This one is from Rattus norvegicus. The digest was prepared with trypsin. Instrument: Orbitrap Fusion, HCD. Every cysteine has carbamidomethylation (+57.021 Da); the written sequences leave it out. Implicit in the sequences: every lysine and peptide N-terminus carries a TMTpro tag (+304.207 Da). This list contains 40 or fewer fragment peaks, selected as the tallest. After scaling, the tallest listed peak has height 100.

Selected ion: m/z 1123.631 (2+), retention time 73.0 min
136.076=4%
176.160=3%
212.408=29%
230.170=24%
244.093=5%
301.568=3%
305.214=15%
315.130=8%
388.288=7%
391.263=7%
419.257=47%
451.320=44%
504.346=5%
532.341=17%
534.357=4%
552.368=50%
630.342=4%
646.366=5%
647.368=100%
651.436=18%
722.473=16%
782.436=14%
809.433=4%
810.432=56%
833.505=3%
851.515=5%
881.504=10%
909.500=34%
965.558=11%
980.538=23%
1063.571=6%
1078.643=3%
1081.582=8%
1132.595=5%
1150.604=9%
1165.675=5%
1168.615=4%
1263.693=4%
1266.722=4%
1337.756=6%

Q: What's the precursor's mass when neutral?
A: Computed: 2245.247 Da. Method: (m/z − 1.00728) × 2.

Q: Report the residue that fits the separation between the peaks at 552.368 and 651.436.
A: The interval measures 99.068 and matches valine (V), residue mass 99.068.

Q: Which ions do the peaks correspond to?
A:
y1 +K	451.320
y2 +T	552.368
y3 +V	651.436
y4 +A	722.473
y5 +E	851.515
y6 +N	965.558
y7 +I	1078.643
y8 +S	1165.675
y9 +T	1266.722
y10 +A	1337.756
b1 +N	419.257
b2 +L	532.341
b3 +D	647.368
b4 +Y	810.432
b5 +V	909.500
b6 +A	980.538
b7 +T	1081.582
b8 +S	1168.615
y2-18	534.357
y5-18	833.505
b3-17	630.342
b7-18	1063.571
b8-18	1150.604
b9-18	1263.693
a1	391.263
a2	504.346
a4	782.436
a5	881.504
internal NE	244.093
internal NEA	315.130
imm(Y)	136.076
whole tag	305.214

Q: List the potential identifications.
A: NLDYVATSINEAVTK
ID confidence: near certain, 99%
Not ruled out: n/a

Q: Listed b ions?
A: b1, b2, b3, b4, b5, b6, b7 and b8.

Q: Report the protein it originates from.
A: Aspartate aminotransferase, cytoplasmic (Got1, P13221), residues 397 to 411.

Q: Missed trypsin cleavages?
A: No missed cleavages.